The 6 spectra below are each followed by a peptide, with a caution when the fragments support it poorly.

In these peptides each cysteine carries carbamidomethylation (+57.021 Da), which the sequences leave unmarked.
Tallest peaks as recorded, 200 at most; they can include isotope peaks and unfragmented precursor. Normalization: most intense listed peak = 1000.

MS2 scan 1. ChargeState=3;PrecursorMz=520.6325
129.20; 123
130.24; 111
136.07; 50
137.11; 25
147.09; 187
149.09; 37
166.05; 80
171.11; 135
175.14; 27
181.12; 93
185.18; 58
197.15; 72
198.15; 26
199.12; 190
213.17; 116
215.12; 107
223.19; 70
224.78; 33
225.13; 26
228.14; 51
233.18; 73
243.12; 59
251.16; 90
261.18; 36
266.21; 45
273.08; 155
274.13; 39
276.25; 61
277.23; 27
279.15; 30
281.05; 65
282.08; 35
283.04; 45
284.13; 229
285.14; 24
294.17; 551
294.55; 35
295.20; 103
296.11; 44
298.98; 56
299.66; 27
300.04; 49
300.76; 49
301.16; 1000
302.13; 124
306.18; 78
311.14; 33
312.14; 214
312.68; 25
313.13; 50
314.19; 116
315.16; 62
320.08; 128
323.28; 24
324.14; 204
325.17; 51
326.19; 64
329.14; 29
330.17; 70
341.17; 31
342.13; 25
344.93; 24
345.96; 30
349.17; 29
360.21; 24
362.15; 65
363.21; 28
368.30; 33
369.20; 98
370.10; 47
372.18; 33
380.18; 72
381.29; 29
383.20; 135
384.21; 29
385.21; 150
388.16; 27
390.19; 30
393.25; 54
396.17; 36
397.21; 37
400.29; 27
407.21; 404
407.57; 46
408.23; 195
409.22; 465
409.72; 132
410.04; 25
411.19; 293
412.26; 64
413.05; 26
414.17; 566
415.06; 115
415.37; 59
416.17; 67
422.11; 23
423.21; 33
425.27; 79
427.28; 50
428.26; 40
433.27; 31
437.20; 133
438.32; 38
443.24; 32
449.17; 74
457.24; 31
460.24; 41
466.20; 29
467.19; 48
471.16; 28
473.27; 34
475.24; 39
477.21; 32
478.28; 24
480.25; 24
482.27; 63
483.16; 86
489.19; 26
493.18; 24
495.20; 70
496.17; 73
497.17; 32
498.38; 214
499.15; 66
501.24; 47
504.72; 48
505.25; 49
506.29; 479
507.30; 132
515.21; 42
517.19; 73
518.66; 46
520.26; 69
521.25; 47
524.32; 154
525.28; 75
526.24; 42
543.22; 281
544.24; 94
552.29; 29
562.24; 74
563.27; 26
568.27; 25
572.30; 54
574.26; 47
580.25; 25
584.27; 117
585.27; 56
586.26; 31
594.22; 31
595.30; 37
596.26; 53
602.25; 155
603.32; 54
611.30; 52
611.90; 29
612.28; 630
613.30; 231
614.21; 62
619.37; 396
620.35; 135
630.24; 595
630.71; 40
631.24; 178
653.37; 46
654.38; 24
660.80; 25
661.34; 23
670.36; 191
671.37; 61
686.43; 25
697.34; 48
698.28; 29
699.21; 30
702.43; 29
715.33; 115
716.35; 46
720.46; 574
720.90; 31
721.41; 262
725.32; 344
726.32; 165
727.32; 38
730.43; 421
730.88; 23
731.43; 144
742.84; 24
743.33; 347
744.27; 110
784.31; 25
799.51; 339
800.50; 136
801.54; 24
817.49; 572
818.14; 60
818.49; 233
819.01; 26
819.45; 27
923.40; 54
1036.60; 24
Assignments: 147.09 y1, 294.17 y2, 407.21 y3, 506.29 y4, 619.37 y5, 720.46 y6, 817.49 y7, 409.22 y7²⁺, 301.16 b2, 414.17 b3, 543.22 b4, 630.24 b5, 743.33 b6, 612.28 b5-H2O, 725.32 b6-H2O, 273.08 a2, 415.06 b3+i, 507.30 y4+i, 544.24 b4+i, 613.30 b5-H2O+i, 620.35 y5+i, 726.32 b6-H2O+i, 744.27 b6+i
Likeliest peptide: YHIESLPTLVLFK (99%)

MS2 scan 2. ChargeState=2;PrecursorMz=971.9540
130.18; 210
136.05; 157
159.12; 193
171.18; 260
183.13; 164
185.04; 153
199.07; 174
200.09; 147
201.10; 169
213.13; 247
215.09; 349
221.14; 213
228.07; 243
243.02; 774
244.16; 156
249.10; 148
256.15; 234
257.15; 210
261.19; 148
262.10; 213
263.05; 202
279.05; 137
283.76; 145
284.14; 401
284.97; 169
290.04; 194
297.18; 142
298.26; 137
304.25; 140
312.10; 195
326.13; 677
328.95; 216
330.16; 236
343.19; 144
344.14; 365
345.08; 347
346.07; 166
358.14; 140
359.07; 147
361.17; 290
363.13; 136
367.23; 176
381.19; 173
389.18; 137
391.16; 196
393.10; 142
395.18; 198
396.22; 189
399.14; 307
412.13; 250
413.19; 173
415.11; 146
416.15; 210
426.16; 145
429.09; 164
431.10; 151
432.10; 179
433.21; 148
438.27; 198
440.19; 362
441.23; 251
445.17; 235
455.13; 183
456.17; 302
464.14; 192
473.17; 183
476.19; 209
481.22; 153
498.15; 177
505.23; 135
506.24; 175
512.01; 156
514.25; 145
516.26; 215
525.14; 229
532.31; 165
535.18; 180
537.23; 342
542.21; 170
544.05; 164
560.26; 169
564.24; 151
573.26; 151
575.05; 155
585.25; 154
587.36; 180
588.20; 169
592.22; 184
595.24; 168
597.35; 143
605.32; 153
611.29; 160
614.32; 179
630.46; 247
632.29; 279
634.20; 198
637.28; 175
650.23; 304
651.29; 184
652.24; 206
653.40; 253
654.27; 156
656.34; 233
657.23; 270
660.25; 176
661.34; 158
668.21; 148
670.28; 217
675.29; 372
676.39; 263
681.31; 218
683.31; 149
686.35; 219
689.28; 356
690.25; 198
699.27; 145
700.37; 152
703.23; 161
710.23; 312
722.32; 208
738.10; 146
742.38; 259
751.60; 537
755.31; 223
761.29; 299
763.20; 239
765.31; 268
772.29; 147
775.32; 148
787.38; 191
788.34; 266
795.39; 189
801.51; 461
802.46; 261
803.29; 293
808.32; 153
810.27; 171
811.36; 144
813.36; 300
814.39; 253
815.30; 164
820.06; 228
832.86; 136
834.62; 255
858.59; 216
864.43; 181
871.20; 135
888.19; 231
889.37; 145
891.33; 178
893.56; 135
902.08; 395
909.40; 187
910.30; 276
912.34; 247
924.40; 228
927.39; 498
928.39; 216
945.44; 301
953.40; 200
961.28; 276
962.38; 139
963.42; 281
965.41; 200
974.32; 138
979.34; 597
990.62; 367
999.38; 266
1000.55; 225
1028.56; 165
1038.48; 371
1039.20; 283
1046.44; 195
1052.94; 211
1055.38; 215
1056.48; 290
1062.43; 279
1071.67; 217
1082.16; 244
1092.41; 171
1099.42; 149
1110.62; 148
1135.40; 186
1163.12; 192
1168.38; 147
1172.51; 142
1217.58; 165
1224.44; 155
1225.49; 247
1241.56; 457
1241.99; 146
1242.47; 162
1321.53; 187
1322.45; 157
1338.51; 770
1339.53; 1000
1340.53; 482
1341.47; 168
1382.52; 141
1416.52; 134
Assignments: 361.17 y3, 650.23 y5, 813.36 y6, 927.39 y7, 1055.38 y8, 1241.56 y9, 1338.51 y10, 243.02 b2, 344.14 b3, 605.32 b5, 343.19 y3-H2O, 632.29 y5-H2O, 326.13 b3-H2O, 999.38 b8-NH3, 215.09 a2, 473.17 b4-H2O or y4-NH3, 136.05 Y immonium, 159.12 W immonium, 928.39 y7+i
Likeliest peptide: IETFNPWQNYCETLK (98%)

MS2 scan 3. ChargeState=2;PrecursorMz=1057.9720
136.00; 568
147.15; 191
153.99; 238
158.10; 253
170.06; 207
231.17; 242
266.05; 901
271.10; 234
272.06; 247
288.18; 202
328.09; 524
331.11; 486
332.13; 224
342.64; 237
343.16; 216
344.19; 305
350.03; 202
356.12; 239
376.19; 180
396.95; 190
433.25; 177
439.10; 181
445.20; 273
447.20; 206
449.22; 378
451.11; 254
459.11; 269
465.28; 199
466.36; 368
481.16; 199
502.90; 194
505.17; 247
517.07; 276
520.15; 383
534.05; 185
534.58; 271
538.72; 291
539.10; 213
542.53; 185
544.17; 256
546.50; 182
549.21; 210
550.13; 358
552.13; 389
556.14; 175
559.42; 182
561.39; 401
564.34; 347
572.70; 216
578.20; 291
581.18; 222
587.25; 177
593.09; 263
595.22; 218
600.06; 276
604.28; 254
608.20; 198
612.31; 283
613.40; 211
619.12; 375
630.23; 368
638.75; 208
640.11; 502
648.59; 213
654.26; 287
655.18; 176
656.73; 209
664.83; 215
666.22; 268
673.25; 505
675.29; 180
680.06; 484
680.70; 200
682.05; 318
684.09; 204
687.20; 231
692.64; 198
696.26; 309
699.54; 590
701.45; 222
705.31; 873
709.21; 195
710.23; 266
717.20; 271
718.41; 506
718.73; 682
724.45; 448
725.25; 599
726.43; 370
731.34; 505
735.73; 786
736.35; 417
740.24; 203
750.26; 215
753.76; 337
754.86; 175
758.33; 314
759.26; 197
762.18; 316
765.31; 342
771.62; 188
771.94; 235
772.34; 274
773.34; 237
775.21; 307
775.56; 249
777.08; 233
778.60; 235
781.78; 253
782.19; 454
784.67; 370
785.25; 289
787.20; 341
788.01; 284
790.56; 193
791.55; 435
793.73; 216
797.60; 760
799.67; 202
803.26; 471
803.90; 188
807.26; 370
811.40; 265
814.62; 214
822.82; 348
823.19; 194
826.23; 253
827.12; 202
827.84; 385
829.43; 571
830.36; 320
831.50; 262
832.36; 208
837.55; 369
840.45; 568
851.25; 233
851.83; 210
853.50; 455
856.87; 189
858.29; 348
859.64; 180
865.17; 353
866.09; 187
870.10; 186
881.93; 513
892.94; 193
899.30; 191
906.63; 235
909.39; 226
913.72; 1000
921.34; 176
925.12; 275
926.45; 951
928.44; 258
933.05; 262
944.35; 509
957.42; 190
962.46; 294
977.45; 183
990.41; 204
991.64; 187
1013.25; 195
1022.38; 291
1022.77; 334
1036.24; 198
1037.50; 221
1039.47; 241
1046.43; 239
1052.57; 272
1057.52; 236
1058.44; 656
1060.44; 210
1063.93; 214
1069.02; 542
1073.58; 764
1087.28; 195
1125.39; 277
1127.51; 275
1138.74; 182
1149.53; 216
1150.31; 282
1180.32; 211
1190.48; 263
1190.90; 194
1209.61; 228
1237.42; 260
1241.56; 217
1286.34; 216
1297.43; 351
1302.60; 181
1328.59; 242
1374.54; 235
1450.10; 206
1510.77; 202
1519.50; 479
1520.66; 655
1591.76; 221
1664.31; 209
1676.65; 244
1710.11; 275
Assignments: 147.15 y1, 331.11 y3, 561.39 y5, 724.45 y6, 926.45 y8, 1039.47 y9, 520.15 y9²⁺, 266.05 b2, 909.39 y8-NH3, 640.11 b5-NH3, 803.26 b6-NH3, 1374.54 b12-NH3, 136.00 Y immonium
Likeliest peptide: HQM[Oxidation]EDYQGAISDYTEAIK (98%)

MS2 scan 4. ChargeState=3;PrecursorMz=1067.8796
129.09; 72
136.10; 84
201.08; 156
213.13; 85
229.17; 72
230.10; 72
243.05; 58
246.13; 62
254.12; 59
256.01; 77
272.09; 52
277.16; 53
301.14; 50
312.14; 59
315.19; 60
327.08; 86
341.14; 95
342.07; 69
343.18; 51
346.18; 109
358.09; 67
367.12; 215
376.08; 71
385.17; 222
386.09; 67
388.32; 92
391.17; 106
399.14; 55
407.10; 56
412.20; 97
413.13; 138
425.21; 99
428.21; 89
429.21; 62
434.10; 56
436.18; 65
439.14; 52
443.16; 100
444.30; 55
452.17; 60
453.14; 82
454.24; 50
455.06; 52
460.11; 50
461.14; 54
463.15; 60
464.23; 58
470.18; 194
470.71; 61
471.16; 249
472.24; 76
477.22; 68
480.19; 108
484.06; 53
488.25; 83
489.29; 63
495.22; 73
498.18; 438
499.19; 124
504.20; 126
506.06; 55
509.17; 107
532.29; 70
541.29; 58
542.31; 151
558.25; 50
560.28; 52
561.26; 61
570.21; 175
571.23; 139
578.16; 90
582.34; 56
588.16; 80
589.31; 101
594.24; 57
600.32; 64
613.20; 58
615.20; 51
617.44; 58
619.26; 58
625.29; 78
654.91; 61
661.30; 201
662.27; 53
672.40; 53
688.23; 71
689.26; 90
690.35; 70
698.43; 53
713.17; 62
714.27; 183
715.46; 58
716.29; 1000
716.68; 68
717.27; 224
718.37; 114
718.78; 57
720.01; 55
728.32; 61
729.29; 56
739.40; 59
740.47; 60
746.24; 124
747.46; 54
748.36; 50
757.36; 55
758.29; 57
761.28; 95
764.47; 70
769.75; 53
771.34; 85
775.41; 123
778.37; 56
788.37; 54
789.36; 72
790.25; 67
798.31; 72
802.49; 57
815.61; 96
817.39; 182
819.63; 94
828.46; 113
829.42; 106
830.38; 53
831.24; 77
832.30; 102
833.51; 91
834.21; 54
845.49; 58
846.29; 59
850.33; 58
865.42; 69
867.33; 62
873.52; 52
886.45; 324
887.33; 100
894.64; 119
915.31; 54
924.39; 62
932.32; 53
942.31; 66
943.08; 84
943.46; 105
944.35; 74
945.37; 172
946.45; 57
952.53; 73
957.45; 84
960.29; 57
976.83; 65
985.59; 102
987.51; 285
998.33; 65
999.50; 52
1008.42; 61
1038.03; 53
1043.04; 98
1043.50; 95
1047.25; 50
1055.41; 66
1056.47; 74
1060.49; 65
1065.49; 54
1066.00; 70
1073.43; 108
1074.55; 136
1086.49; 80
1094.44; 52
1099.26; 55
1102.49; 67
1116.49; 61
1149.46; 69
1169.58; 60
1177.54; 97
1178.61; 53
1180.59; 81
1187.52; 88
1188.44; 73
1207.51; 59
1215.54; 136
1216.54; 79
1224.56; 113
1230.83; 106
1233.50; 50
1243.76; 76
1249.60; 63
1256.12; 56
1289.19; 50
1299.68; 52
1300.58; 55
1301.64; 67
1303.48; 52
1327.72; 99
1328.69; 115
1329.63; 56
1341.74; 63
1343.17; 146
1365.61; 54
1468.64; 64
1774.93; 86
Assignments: 246.13 y2, 504.20 y4, 619.26 y5, 716.29 y6, 829.42 y7, 886.45 y8, 987.51 y9, 1086.49 y10, 1215.54 y11, 1774.93 y16, 256.01 b3, 385.17 b4, 498.18 b5, 661.30 b6, 775.41 b7, 388.32 b7²⁺, 832.30 b8, 1073.43 b10, 1299.68 b12, 1187.52 b22²⁺, 229.17 y2-NH3, 943.08 y17-H2O²⁺, 367.12 b4-H2O, 480.19 b5-H2O, 758.29 b7-NH3, 1169.58 b11-NH3, 470.18 a5, 136.10 Y immonium, 386.09 b4+i, 499.19 b5+i, 662.27 b6+i, 887.33 y8+i, 1216.54 y11+i
Likeliest peptide: [Gln->pyro-Glu]-QGSEIYNGQILIKPDFTVEVTGIPDEEVK (99%)

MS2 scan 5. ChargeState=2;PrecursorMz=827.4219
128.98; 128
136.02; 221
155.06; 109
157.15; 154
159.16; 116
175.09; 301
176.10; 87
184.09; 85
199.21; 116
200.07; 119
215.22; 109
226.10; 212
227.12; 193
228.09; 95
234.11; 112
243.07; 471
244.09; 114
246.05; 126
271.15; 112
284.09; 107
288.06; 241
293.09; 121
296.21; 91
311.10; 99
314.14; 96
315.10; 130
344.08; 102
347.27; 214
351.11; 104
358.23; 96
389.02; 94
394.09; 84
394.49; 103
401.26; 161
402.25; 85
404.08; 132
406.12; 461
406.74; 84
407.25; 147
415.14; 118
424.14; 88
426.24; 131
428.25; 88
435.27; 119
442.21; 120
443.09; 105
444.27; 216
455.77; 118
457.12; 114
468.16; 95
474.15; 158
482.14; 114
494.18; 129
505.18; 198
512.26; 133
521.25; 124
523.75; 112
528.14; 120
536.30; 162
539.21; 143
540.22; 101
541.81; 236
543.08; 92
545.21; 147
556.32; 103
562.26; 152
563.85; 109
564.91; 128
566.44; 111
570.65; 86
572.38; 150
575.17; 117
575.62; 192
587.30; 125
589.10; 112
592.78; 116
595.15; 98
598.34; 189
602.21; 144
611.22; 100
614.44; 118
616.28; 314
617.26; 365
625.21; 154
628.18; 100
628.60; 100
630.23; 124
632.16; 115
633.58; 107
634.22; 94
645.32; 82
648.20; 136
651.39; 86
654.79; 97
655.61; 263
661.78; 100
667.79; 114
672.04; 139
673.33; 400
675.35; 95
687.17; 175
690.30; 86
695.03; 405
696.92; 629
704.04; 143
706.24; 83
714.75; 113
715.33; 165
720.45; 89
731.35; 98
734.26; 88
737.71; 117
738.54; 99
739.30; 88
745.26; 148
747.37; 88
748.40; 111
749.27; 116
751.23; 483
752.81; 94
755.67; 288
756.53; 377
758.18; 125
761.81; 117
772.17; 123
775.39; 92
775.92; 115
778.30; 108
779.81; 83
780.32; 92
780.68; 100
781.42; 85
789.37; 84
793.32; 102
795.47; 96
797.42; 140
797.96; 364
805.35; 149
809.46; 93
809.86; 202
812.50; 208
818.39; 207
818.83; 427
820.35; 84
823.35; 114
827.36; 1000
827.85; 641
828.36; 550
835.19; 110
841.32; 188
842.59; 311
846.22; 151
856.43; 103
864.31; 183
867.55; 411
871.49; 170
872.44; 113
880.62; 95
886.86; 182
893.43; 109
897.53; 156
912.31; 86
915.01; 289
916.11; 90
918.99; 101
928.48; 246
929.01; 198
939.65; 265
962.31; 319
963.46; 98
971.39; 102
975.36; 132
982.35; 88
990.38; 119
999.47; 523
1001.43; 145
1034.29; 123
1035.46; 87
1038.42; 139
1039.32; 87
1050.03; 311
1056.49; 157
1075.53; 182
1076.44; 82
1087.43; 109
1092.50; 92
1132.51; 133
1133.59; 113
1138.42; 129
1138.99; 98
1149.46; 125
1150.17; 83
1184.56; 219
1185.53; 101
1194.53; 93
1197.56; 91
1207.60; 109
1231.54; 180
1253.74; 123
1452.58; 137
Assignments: 175.09 y1, 444.27 y3, 616.28 y5, 731.35 y6, 1092.50 y9, 1149.46 y10, 575.62 y10²⁺, 243.07 b2, 406.12 b3, 505.18 b4, 562.26 b5, 675.35 b6, 1038.42 b9, 226.10 b2-NH3, 389.02 b3-NH3, 545.21 b5-NH3, 818.39 p-H2O²⁺, 136.02 Y immonium, 1039.32 b9+i
Likeliest peptide: NQYVGIFTDGDLRR (99%)

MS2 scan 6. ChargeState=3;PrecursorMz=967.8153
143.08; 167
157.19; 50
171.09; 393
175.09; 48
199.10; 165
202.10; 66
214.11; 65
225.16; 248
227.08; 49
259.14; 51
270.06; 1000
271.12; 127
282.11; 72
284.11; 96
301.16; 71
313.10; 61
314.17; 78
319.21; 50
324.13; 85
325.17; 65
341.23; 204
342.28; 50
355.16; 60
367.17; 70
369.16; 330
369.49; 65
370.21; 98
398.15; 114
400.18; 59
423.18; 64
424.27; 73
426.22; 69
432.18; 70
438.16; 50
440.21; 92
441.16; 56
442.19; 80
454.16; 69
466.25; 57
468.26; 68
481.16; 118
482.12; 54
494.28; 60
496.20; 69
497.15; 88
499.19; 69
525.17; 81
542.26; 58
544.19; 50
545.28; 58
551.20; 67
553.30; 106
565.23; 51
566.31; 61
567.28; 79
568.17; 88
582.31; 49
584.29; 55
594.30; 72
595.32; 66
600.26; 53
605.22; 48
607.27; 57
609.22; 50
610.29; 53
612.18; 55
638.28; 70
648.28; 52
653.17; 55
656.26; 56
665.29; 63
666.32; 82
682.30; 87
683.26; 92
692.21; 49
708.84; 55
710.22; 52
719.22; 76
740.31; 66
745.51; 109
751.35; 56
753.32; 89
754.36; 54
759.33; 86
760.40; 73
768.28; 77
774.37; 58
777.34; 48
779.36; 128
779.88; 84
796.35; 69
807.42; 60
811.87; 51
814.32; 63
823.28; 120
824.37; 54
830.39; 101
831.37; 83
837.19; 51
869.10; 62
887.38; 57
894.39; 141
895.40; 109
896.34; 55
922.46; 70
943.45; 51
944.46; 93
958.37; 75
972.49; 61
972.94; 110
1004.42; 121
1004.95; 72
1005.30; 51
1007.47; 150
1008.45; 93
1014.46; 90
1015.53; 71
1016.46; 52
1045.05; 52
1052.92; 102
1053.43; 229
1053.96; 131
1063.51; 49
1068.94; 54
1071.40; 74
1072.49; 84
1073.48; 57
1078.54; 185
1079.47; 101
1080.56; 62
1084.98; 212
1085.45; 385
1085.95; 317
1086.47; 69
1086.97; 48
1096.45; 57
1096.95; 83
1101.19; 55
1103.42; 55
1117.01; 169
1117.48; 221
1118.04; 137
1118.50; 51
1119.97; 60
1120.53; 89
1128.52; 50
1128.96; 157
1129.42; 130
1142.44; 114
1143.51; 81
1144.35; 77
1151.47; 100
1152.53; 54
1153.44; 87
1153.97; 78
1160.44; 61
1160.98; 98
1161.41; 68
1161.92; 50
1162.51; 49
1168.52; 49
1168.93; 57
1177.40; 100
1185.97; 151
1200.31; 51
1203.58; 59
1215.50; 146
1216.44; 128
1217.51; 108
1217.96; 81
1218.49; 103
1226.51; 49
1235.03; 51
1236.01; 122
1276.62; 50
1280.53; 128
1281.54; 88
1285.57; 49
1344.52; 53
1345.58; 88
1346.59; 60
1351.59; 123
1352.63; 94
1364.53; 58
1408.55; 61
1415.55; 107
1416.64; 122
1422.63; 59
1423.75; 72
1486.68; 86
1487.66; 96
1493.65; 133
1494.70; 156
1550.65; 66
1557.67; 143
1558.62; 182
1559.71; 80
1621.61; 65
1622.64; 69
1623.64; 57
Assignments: 175.09 y1, 887.38 y7, 958.37 y8, 1071.40 y9, 1142.44 y10, 1408.55 y12, 1550.65 y14, 1621.61 y15, 1004.42 y19²⁺, 1117.48 y21²⁺, 1160.98 y22²⁺, 1217.96 y23²⁺, 171.09 b2, 270.06 b3, 369.16 b4, 468.26 b5, 582.31 b6, 1280.53 b13, 1351.59 b14, 1493.65 b16, 972.94 b20²⁺, 1053.43 y9-H2O, 1072.49 b22-H2O²⁺, 143.08 a2, 1143.51 y10+i, 1281.54 b13+i, 1352.63 b14+i
Likeliest peptide: GIVVVNSPEGNTIAAAEHALAM[Oxidation]M[Oxidation]LSMSR (50%); alternatively GIVVVNSPEGNTIAAAEHALAM[Oxidation]MLSM[Oxidation]SR (25%); alternatively GIVVVNSPEGNTIAAAEHALAMM[Oxidation]LSM[Oxidation]SR (25%)

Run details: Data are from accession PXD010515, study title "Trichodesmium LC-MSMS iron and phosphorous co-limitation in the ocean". Taxonomy: Trichodesmium erythraeum IMS101. Recorded for this sample: strain: IMS101. Protease for the digest: trypsin. Instrument | Orbitrap Fusion. The fragment scans are low resolution (about ±0.5 m/z).